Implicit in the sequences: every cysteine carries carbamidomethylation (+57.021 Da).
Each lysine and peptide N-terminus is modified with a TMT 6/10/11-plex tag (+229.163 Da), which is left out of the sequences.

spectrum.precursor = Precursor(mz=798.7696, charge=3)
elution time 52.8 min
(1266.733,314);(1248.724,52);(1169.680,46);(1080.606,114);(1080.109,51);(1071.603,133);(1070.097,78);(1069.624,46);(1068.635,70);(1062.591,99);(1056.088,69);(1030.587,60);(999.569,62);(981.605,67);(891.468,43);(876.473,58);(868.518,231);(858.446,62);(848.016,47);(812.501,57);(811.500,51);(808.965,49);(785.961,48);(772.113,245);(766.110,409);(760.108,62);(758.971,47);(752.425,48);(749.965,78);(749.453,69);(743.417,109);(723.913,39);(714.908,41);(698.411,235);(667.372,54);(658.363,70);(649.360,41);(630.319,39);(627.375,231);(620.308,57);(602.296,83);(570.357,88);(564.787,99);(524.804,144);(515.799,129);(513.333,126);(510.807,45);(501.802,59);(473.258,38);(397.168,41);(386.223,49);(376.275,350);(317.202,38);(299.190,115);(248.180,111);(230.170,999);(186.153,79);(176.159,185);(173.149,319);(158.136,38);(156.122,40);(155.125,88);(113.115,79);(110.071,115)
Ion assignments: 376.28 is y1 +K, 513.33 is y2 +H, 570.36 is y3 +G, 627.38 is y4 +G, 698.41 is y5 +A, 811.50 is y6 +L, 868.52 is y7 +G, 981.61 is y8 +L, 1068.64 is y9 +S, 1169.68 is y10 +T, 1266.73 is y11 +P, 812.50 is y12++ +K, 848.02 is y13++ +A, 999.57 is y16++ +SSE, 397.17 is b1 +S[Phospho], 564.79 is b6++, 1248.72 is y11-H2O, 386.22 is b2-H3PO4, 473.26 is b3-H3PO4, 602.30 is b4-H3PO4, 1030.59 is b6-H3PO4, 515.80 is b6-H3PO4++, 658.36 is b9-H3PO4++, 714.91 is b10-H3PO4++, 743.42 is b11-H3PO4++, 766.11 is precursor-H3PO4+++, 110.07 is immonium H, 230.17 is cleaved tag
Match: S[Phospho]SSEAKPTSLGLAGGHK
Match probability: 80%
Other possibilities: SS[Phospho]SEAKPTSLGLAGGHK [10%]
From protein: Protein capicua homolog (CIC, Q96RK0) | Position in protein: 1186-1202 | Species: Homo sapiens | Neutral mass: 2393.287 Da

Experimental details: Source species: Homo sapiens. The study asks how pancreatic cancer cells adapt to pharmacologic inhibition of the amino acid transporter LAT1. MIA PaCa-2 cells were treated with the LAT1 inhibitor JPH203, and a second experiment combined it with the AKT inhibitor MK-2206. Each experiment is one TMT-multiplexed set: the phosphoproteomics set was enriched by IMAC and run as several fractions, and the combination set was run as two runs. The proteins were cleaved with trypsin. Analysis was carried out on Q Exactive.